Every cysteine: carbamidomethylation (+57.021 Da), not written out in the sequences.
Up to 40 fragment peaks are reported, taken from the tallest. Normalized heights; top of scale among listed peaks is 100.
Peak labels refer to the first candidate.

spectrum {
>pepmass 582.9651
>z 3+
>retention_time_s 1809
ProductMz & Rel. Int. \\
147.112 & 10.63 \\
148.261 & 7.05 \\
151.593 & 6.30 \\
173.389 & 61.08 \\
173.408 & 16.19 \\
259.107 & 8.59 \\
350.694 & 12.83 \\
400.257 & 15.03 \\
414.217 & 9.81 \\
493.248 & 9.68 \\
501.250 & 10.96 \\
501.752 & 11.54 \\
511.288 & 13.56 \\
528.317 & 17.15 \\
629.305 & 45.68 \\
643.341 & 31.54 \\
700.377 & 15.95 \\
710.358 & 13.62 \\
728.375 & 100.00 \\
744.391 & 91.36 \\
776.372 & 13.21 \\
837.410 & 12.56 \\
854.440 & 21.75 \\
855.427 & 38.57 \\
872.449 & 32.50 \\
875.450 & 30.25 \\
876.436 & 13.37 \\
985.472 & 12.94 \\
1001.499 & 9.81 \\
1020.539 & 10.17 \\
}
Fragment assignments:
* 147.112 = y(1)
* 400.257 = y(4)
* 528.317 = y(5)
* 643.341 = y(6)
* 744.391 = y(7)
* 872.449 = y(8)
* 414.217 = b(3)
* 501.250 = b(4)
* 629.305 = b(6)
* 728.375 = b(7)
* 875.450 = b(8)
* 511.288 = y(5)-NH3
* 854.440 = y(8)-H2O
* 855.427 = y(8)-NH3
* 1001.499 = y(9)-H2O
* 501.752 = y(9)-NH3++
* 710.358 = b(7)-H2O
* 493.248 = b(9)-H2O++
* 700.377 = a(7)
Leading candidate: YLHSGAVFQTDQGPVK
How sure: secure, 99%
Modified residues: none | Elemental formula: C79H119N21O24 | Theoretical neutral mass: 1745.8737 Da | Share of listed intensity explained: 75% | Cleavages seen: 10 of 15 | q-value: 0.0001 | Observed mass: 1745.873 Da | Residues whose order the peaks leave open: Y1-H3, G5-A6, G13-V15

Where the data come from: Sample from Ferrimicrobium acidiphilum DSM 19497. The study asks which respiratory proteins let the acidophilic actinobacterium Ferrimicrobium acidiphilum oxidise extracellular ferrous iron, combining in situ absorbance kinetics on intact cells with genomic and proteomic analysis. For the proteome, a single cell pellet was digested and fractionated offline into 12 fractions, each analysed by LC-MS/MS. Experimental condition: run type: fraction series; strain: DSM 19497; material: cells; fraction: basic reverse phase fraction 02. enzyme=trypsin. The fragmentation method was HCD, and the measurements were made on Orbitrap Fusion.